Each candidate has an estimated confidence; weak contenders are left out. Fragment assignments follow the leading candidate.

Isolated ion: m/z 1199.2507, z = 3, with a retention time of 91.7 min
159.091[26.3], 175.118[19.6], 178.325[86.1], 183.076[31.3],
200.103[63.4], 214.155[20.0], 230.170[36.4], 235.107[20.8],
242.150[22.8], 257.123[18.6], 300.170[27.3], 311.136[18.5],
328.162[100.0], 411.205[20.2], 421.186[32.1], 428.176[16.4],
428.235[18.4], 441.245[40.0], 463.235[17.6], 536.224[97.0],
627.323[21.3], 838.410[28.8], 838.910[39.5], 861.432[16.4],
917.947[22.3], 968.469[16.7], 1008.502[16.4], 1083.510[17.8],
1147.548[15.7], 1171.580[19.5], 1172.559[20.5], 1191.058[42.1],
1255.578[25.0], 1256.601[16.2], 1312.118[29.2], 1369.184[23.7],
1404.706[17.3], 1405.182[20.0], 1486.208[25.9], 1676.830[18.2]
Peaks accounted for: {"y1": 175.118, "y4": 536.224, "y6": 1008.502, "y7": 1171.580, "y11^2+": 838.410, "b2": 200.103, "b3": 328.162, "b4": 441.245, "b5": 627.323, "b7": 861.432, "b2-17": 183.076, "b3-17": 311.136, "a3": 300.170, "internal-QL-28": 214.155, "internal-YA": 235.107, "internal-QL": 242.150, "internal-QQ": 257.123, "internal-WYA": 421.186, "internal-LWY": 463.235, "W immonium": 159.091, "intact tag": 230.170, "y11^2+ isotope": 838.910}
Sequence: AQQLWYAIIESQTETGTPYMLYK[+229.1629]DSC[+57.0215]NR (prob. 90%)
PTMs: a TMT 6/10/11-plex tag on K23 and carbamidomethylation on C26; Chemical formula: C156[13C]4H244N39[15N]O50S2; Precursor mass error: -0.6 ppm; Matched intensity: 62%; Bonds covered: 10 of 27; From protein: Ribonucleoside-diphosphate reductase large subunit (RRM1, P23921); Organism: Homo sapiens

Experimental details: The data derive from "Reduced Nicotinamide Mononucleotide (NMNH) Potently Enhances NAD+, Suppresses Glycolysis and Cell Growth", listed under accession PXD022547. The biological material was derived from Homo sapiens. Sample details: material: cultured cells. The protease used was trypsin. Instrument: Orbitrap Fusion Lumos; fragmentation: HCD.